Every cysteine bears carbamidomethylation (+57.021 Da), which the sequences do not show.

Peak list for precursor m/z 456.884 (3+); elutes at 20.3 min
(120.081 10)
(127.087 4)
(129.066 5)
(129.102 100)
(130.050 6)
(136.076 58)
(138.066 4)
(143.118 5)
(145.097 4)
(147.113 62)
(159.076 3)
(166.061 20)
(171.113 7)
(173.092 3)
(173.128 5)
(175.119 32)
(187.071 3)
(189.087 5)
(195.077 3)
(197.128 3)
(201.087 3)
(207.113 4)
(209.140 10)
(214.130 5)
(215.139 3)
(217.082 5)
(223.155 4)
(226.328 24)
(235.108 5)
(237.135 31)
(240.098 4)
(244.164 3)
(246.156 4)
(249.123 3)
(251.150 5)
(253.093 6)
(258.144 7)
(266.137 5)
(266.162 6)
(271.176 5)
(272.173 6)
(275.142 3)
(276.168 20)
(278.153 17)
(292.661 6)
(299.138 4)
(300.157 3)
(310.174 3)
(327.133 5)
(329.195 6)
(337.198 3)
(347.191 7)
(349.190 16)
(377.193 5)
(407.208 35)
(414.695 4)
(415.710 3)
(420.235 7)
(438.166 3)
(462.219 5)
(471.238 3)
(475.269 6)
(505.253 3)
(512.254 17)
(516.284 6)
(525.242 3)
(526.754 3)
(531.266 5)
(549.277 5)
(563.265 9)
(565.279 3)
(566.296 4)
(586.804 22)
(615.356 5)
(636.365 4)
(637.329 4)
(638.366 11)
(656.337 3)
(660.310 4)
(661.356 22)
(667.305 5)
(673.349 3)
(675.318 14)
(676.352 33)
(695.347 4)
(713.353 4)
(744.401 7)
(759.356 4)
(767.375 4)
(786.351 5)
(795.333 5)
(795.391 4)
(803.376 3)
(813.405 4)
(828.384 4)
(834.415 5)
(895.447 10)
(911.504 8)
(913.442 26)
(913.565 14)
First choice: NPSELDTEHAQK (prob. 0.90)
PTMs: none; Molecular formula: C56H89N17O23; Matched intensity: 21%; Bond coverage: 5 of 11; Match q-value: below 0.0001; Protein's organism: Rattus norvegicus; Observed mass: 1367.630 Da; Order not fixed by the main ion series: N1-S3, T7-Q11
Matched peaks: y1 at 147.113, y6 at 713.353, y7 at 828.384, y7(2+) at 414.695, y8(2+) at 471.238, b3 at 299.138, y1-H2O at 129.102, y2-NH3 at 258.144, y6-H2O at 695.347, y9-H2O(2+) at 526.754, b2-NH3 at 195.077
Likely interfering peptide: VHLTDAEK/2 at m/z 456.74, with b2 at 237.135, y3 at 347.191, y4 at 462.219, y5 at 563.265, b5 at 566.296, b6 at 637.329, y6 at 676.352, y7 at 813.405

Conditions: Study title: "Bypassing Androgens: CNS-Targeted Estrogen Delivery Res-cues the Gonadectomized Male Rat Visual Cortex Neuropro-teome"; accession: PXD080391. Taxonomy: Rattus norvegicus. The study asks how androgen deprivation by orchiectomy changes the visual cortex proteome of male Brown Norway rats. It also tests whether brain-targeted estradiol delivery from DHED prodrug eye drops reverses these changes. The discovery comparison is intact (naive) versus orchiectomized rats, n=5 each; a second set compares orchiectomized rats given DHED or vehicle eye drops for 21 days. The sample: strain: Brown Norway; material: visual cortex; treatment: orchiectomy. Proteins were subjected to digestion with trypsin. Data acquired on Orbitrap Exploris 480.